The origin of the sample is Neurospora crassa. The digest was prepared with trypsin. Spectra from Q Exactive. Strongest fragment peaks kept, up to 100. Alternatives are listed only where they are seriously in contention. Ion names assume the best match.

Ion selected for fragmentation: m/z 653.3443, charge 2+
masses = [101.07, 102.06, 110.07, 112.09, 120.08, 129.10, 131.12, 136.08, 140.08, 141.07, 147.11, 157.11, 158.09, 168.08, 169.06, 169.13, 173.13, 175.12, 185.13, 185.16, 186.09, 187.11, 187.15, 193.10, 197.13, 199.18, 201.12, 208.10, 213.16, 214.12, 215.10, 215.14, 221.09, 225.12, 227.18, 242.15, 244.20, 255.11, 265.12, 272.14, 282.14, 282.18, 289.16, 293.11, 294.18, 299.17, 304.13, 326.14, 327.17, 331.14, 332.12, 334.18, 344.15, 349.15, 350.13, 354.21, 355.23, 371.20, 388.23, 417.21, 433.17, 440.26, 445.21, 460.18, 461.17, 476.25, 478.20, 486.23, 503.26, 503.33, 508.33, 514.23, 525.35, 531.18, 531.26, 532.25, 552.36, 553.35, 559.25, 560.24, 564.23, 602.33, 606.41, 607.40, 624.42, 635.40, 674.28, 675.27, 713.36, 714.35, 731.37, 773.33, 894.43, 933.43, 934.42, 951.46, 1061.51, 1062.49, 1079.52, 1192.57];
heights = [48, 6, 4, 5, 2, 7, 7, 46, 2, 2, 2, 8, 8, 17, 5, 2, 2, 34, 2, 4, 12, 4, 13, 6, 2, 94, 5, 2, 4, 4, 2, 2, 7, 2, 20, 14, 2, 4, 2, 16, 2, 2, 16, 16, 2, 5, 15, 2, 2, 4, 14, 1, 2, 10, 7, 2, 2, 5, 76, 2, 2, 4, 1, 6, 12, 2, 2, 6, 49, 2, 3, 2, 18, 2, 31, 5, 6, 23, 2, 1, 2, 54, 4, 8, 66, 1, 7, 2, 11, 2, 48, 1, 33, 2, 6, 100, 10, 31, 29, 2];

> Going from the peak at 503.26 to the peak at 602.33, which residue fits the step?
Peak-to-peak difference 99.07; matches valine (V), residue mass 99.07.

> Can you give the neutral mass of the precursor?
1304.674 Da; that is (m/z − 1.00728) times 2.

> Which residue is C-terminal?
Arginine (R).

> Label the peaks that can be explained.
101.07 is Imm-Q | 102.06 is Imm-E | 112.09 is Imm-R-NH3 | 136.08 is Imm-Y | 157.11 is y1-H2O | 158.09 is y1-NH3 | 175.12 is y1 | 186.09 is internal QG | 187.11 is internal VD-CO | 193.10 is internal GY-CO | 199.18 is a2 | 214.12 is internal VN | 215.10 is internal VD | 221.09 is internal GY | 227.18 is b2 | 242.15 is internal LQ | 265.12 is internal YE-CO | 272.14 is y2-NH3 | 289.16 is y2 | 293.11 is internal YE | 299.17 is internal LQG | 326.14 is internal EVD-H2O | 332.12 is internal GYE-H2O | 344.15 is internal EVD | 349.15 is internal QGY | 350.13 is internal GYE | 355.23 is b3 | 371.20 is y3-NH3 | 388.23 is y3 | 478.20 is internal QGYE | 486.23 is y4-NH3 | 503.26 is y4 | 531.26 is y9-H2O(2+) | 602.33 is y5 | 713.36 is y6-H2O | 731.37 is y6 | 894.43 is y7 | 934.42 is y8-NH3 | 951.46 is y8 | 1061.51 is y9-H2O | 1062.49 is y9-NH3 | 1079.52 is y9

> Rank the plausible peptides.
LLQGYEVDVNR
Confidence in the match: 0.99

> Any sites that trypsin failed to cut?
No missed cleavages.

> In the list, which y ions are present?
y1, y2, y3, y4, y5, y6, y7, y8 and y9.

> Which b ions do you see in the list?
b2 and b3.

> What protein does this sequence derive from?
Pru domain-containing protein (NCU02634, V5IQU7), residues 133 to 143.